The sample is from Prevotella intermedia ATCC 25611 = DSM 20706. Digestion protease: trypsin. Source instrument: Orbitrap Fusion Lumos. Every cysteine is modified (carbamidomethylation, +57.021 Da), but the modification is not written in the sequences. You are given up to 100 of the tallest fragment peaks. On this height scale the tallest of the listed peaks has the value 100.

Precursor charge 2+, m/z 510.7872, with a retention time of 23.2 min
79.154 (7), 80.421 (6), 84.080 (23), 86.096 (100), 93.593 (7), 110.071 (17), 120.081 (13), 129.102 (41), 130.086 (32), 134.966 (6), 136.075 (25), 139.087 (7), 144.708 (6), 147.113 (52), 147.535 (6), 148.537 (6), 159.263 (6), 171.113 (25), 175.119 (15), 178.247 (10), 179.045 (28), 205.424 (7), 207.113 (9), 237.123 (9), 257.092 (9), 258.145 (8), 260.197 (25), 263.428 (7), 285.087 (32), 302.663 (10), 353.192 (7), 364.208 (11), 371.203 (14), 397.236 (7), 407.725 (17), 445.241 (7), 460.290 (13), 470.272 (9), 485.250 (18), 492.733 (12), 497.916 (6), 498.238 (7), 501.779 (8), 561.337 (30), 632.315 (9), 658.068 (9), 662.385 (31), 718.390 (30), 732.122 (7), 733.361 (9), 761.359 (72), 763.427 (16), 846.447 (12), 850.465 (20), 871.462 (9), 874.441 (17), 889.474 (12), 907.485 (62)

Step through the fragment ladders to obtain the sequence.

The 2+ precursor ion, m/z 510.7872, has neutral mass 1019.560 Da.

y series from the C-terminal end, starting value H2O + H+ (19.018):
y1 175.119: +156.101 = R
y 460.290: +285.171 = a gap, not read here
y 561.337: +101.047 = T
y 662.385: +101.048 = T
y 763.427: +101.042 = T
y 850.465: +87.038 = S
y 907.485: +57.020 = G
From: last y ion; to: whole peptide (MH+); difference: 113.08 = L/I

b series from the N-terminal end, starting value H+ (1.007):
b2 171.113: +170.106 = a gap that fits A + V, or G + L/I (order open)
b3 258.145: +87.032 = S
b 846.447: +588.302 = a gap, not read here
Between the last b ion and the whole peptide (MH+ - H2O): 156.11 = R

The steps fix LGSTTT<285.171>R, where a mass stands for residues that they leave open. Each L may be isoleucine.

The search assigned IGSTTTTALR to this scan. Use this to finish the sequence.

- TAL: calculated 285.169, observed 285.171
Total: 1019.561 Da calculated, 1019.560 Da from the precursor.

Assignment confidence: confident
Fragment annotation: 86.096 -> L/I immonium, 907.485 -> y9, 662.385 -> y6, 561.337 -> y5, 171.113 -> b2, 850.465 -> y8, 763.427 -> y7, 175.119 -> y1, 460.290 -> y4, 889.474 -> y9-H2O, 846.447 -> b9, 501.779 -> precursor-H2O++, 258.145 -> b3, 445.241 -> y9-H2O++